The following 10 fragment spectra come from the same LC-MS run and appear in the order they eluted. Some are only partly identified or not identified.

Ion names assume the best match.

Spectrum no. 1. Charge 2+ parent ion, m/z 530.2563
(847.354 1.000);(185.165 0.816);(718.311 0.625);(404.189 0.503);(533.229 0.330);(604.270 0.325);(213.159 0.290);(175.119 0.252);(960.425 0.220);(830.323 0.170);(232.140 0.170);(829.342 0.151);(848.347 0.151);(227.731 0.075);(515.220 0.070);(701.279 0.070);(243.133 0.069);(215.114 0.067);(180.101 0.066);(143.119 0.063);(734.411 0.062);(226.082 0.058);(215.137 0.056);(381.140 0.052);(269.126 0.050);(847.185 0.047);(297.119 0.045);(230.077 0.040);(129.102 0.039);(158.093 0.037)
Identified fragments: 175.119 is y1, 404.189 is y3, 533.229 is y4, 604.270 is y5, 718.311 is y6, 847.354 is y7, 213.159 is b2, 158.093 is y1-NH3, 515.220 is y4-H2O, 701.279 is y6-NH3, 829.342 is y7-H2O, 830.323 is y7-NH3, 185.165 is a2, 215.137 is int. LE-CO, 230.077 is int. GD[+57.0215], 243.133 is int. LE
Top candidate: VLENAEGD[+57.0215]R, fair, 70% / something else, speculative, 30%

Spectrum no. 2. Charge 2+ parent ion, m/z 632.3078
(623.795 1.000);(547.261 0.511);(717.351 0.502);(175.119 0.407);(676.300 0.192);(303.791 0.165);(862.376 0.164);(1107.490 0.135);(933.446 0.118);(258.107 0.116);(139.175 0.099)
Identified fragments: 175.119 is y1, 717.351 is y5, 1107.490 is y8, 547.261 is b4, 676.300 is b5, 862.376 is b6, 623.795 is prec-NH3++
Top candidate: RFQDEE[+57.0215]VQR, fair, 65% / RFQDE[+57.0215]EVQR, speculative, 5% / something else, speculative, 30%

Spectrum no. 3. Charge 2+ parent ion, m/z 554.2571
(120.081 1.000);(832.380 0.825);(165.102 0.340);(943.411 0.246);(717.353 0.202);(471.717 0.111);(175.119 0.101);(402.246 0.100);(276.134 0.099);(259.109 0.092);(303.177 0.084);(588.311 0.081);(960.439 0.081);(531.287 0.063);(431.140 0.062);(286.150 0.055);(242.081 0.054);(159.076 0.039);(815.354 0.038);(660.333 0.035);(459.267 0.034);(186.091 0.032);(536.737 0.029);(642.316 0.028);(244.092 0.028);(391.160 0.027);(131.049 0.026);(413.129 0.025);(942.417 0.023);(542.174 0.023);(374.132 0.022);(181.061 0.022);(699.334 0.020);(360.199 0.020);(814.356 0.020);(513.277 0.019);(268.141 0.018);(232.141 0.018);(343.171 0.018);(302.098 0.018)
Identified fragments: 175.119 is y1, 303.177 is y2, 402.246 is y3, 531.287 is y4, 717.353 is y5, 832.380 is y6, 960.439 is y7, 276.134 is b2, 391.160 is b3, 286.150 is y2-NH3, 513.277 is y4-H2O, 815.354 is y6-NH3, 943.411 is y7-NH3, 471.717 is y7-H2O++, 259.109 is b2-NH3, 374.132 is b3-NH3, 244.092 is int. QD, 302.098 is int. DE[+57.0215], 413.129 is int. DE[+57.0215]E-H2O, 431.140 is int. DE[+57.0215]E, 120.081 is F immonium
Top candidate: FQDE[+57.0215]EVQR, tentative, 60% / FQDEE[+57.0215]VQR, speculative, 10% / something else, speculative, 30%

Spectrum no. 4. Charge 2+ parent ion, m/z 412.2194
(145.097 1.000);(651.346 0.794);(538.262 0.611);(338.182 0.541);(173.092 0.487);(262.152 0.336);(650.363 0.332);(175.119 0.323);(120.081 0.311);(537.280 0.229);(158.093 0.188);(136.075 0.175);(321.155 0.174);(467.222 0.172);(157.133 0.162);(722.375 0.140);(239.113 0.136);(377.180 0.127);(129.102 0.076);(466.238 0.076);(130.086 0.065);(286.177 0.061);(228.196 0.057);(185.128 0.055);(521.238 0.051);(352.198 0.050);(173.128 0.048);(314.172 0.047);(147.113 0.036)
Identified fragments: 175.119 is y1, 338.182 is y2, 467.222 is y3, 538.262 is y4, 651.346 is y5, 173.092 is b2, 286.177 is b3, 158.093 is y1-NH3, 321.155 is y2-NH3, 521.238 is y4-NH3, 145.097 is a2, 157.133 is int. AL-CO, 185.128 is int. AL, 314.172 is int. LAQ[+0.9840], 136.075 is Y immonium
Top candidate: TALAQ[+0.9840]YR, firm, 98%
Mods: deamidation on Q5; Formula: C36H58N10O12; Matched intensity: 71%; Source protein: ATP synthase subunit alpha (atpA, P0ABB2); Protein's organism: Escherichia coli

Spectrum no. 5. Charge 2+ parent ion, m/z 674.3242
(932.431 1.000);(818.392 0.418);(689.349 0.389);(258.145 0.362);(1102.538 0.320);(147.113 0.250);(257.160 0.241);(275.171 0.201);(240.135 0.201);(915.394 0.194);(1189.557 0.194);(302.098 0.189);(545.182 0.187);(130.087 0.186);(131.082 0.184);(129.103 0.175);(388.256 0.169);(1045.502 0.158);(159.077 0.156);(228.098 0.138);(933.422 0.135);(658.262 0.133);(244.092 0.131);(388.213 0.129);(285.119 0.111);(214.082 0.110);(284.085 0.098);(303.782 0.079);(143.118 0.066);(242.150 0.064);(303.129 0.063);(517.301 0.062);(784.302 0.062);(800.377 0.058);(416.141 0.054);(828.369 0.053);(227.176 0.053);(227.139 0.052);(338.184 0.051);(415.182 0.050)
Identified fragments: 147.113 is y1, 275.171 is y2, 388.256 is y3, 517.301 is y4, 689.349 is y5, 818.392 is y6, 932.431 is y7, 1102.538 is y9, 1189.557 is y10, 159.077 is b2, 303.129 is b4, 129.103 is y1-H2O, 130.087 is y1-NH3, 257.160 is y2-H2O, 258.145 is y2-NH3, 800.377 is y6-H2O, 915.394 is y7-NH3, 228.098 is b3-H2O, 285.119 is b4-H2O, 131.082 is a2, 242.150 is int. IQ, 244.092 is int. NE, 302.098 is int. ED[+57.0215], 415.182 is int. D[+57.0215]EI, 416.141 is int. NED[+57.0215], 545.182 is int. NED[+57.0215]E
Top candidate: ASSGLNED[+57.0215]EIQK, fair, 70% / something else, speculative, 30%

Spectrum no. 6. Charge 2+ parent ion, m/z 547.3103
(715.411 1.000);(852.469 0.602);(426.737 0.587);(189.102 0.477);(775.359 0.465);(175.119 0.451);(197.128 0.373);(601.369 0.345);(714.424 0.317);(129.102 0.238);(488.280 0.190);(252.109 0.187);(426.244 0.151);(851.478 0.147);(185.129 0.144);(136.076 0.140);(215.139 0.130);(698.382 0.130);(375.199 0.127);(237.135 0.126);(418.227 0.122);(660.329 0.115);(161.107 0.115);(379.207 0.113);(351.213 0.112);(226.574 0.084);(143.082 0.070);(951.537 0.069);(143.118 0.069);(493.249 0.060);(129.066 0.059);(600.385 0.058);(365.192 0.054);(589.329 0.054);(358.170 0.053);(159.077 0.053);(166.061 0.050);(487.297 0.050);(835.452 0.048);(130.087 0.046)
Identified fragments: 175.119 is y1, 375.199 is y3, 488.280 is y4, 601.369 is y5, 715.411 is y6, 852.469 is y7, 426.737 is y7++, 951.537 is y8, 143.082 is b2, 379.207 is b4, 493.249 is b5, 358.170 is y3-NH3, 698.382 is y6-NH3, 418.227 is y7-NH3++, 351.213 is b7-H2O++, 185.129 is int. LA, 237.135 is int. VH, 252.109 is int. HN, 365.192 is int. HNL
Top candidate: AAVHNLLAQ[+0.9840]R, firm, 98%
Mods: deamidation on Q9; Formula: C47H80N16O14; Matched intensity: 58%

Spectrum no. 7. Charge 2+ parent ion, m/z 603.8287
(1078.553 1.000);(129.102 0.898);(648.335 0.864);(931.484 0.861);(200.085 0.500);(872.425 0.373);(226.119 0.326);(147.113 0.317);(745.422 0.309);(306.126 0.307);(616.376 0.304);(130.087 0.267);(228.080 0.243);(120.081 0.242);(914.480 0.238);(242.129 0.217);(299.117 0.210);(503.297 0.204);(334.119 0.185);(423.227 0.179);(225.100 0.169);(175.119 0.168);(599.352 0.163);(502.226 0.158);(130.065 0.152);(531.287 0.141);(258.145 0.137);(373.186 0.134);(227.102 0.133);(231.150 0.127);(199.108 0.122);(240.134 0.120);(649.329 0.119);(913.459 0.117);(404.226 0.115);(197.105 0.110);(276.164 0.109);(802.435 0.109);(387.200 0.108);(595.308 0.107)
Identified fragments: 175.119 is y1, 276.164 is y2, 404.226 is y3, 503.297 is y4, 616.376 is y5, 745.422 is y6, 1078.553 is y8, 931.484 is b7, 387.200 is y3-NH3, 599.352 is y5-NH3, 913.459 is y7-H2O, 595.308 is prec-NH3++, 120.081 is F immonium
Top candidate: KFE[+57.0215]ELVQTR, fair, 70% / KFEE[+57.0215]LVQTR, speculative, 5% / something else, speculative, 25%

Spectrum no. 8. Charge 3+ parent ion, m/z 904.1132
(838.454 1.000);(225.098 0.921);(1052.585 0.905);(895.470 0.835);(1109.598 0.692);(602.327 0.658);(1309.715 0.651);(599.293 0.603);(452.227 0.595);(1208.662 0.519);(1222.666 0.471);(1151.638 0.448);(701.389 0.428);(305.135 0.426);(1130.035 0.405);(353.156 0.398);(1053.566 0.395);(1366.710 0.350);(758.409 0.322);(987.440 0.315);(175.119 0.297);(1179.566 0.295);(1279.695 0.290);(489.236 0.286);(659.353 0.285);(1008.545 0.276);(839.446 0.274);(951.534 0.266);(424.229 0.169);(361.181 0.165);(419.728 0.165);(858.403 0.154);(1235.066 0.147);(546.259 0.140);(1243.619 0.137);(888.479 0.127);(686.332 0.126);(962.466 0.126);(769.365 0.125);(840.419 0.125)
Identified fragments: 175.119 is y1, 361.181 is y3, 489.236 is y4, 602.327 is y5, 701.389 is y6, 838.454 is y7, 419.728 is y7++, 951.534 is y8, 1052.585 is y9, 1151.638 is y10, 1222.666 is y11, 1309.715 is y12, 962.466 is y17++, 1130.035 is y20++, 1179.566 is y21++, 1243.619 is y22++, 225.098 is b2, 353.156 is b3, 452.227 is b4, 599.293 is b5, 686.332 is b6, 858.403 is b8, 987.440 is b9, 769.365 is b7-H2O, 424.229 is a4
Top candidate: HSQVFSTAED[+57.0215]NQSAVTIHVLQGER, fair, 65% / HSQVFSTAE[+57.0215]DNQSAVTIHVLQGER, speculative, 5% / something else, speculative, 30%

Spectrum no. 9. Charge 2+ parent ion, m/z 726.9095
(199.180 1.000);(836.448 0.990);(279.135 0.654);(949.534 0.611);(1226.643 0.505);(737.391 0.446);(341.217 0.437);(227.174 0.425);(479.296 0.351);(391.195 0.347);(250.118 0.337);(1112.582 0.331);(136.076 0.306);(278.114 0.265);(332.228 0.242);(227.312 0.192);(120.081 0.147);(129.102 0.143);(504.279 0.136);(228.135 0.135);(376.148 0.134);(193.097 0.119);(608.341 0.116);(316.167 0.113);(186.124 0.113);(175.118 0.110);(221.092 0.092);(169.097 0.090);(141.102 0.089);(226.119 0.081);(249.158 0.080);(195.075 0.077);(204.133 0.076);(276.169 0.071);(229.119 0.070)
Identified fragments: 332.228 is y2, 479.296 is y3, 608.341 is y4, 737.391 is y5, 836.448 is y6, 949.534 is y7, 1112.582 is y8, 1226.643 is y9, 227.174 is b2, 341.217 is b3, 504.279 is b4, 129.102 is y1-H2O, 199.180 is a2, 228.135 is int. IN, 229.119 is int. VE, 250.118 is int. NY-CO, 278.114 is int. NY, 391.195 is int. INY, 120.081 is F immonium, 136.076 is Y immonium
Top candidate: LINYLVEEFK[+57.0215]K, tentative, 60% / LINYLVEEFKK[+57.0215], speculative, 15% / something else, speculative, 25%

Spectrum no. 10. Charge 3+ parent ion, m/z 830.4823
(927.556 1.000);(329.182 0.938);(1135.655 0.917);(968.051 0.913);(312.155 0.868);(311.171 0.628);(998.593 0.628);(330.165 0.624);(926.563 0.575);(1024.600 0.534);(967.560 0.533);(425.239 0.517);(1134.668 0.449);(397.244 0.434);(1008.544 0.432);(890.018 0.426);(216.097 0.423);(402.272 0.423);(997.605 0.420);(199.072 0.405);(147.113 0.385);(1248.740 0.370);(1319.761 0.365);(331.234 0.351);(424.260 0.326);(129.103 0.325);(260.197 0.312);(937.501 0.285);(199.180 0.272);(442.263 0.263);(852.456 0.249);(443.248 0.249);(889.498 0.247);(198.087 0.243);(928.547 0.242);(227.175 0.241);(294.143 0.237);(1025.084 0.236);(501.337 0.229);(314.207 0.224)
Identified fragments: 147.113 is y1, 260.197 is y2, 331.234 is y3, 402.272 is y4, 501.337 is y5, 927.556 is y9, 998.593 is y10, 1135.655 is y11, 1248.740 is y12, 1319.761 is y13, 890.018 is y18++, 968.051 is y20++, 1024.600 is y21++, 216.097 is b2, 329.182 is b3, 442.263 is b4, 129.103 is y1-H2O, 314.207 is y3-NH3, 198.087 is b2-H2O, 199.072 is b2-NH3, 311.171 is b3-H2O, 312.155 is b3-NH3, 424.260 is b4-H2O, 425.239 is b4-NH3, 199.180 is int. LL-CO, 227.175 is int. LL, 330.165 is int. SQ[+0.9840]I
Top candidate: QSLLIGVATSSLALHAPSQ[+0.9840]IVAAIK, good, 85% / something else, speculative, 15%
Mods: deamidation on Q19; Formula: C112H193N29O34; Matched intensity: 74%

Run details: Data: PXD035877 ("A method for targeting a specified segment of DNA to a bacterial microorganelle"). Sample from Escherichia coli. Strep-Tactin XT affinity-purified microcompartments separated by SDS-PAGE; ~5 mm gel bands reduced, alkylated, trypsin digested; nano C18 LC with NanoMate electrospray, Bruker solariX XR FT-ICR, HCD MS/MS, Sequest HT search. Peptides were produced with trypsin as the protease. Peptide fragmentation: HCD.